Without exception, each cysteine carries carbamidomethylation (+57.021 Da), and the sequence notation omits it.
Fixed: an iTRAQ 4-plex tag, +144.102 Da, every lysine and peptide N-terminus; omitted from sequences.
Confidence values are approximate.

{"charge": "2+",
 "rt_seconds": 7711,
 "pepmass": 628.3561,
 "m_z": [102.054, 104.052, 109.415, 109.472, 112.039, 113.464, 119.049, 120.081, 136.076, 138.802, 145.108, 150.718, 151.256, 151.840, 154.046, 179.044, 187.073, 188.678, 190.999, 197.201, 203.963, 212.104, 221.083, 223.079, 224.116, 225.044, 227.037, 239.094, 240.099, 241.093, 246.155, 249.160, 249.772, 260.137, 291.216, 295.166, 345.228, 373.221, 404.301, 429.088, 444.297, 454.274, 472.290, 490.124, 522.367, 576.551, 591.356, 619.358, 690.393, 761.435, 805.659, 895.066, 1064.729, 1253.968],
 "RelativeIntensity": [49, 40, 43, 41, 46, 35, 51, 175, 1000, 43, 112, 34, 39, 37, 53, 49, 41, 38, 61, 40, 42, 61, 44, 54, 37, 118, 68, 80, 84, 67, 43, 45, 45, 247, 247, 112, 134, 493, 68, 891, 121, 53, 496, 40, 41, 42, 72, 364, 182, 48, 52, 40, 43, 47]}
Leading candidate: DIVFAASLYL [99%]
Modified residues: only the fixed ones
Formula: C58[13C]3H94N11[15N]O16
Theoretical neutral mass: 1254.6982 Da
Mass error: -0.4 ppm
Bonds covered: 7 of 9
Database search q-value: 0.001
Organism: Homo sapiens
Observed mass: 1254.698 Da
Order not fixed by the main ion series: S7-L8, Y9-L10
Matched peaks: 136.076 imm(Y), 472.290 b3, 373.221 b2, 619.358 b4, 260.137 b1, 690.393 b5, 120.081 imm(F), 345.228 a2, 444.297 a3, 295.166 y2, 761.435 b6

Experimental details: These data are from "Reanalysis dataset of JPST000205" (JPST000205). The origin of the sample is Homo sapiens. Recorded for this sample: strain: HCT116; material: cells; health: colorectal cancer; itraq mix: metastatic clone (116, 117) vs non-metastatic parent clone (114, 115). Digestion: trypsin. Instrument | LTQ Orbitrap Velos.